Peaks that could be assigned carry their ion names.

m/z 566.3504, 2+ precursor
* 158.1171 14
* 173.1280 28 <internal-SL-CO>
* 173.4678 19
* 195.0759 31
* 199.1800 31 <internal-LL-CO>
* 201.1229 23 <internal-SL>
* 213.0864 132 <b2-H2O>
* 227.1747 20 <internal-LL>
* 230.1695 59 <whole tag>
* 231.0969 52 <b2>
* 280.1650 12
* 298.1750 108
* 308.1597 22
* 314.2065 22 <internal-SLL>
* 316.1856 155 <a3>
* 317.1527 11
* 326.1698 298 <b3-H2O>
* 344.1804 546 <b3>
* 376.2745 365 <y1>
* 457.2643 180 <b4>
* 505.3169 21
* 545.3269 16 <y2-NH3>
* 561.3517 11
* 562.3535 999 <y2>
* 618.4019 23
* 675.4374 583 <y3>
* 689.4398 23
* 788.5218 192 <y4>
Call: [Acetyl]-TSLLIWK[TMT6plex] (confidence 99%)
Molecular formula: C52[13C]4H91N10[15N]O13; Precursor error: -3.5 ppm; Intensity explained: 93%; Bonds covered: 5 of 6; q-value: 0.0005; Protein: Uncharacterized protein (CTHT_0050160, G0SBG2); Location: 2-8; Protein's organism: Chaetomium thermophilum; Stretches of unproven order: T1-S2

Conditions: The sample was obtained from Thermochaetoides thermophila. The sample: strain: CGMCC 3.17990; material: mycelium; medium: CCM medium; time: 3 days growth; temperature: 30, 50 and 55 °C mixed in one TMT set; fraction: 5. The protein sample was treated with trypsin for digestion. Fragment spectra were generated by HCD and measured on Q Exactive Plus.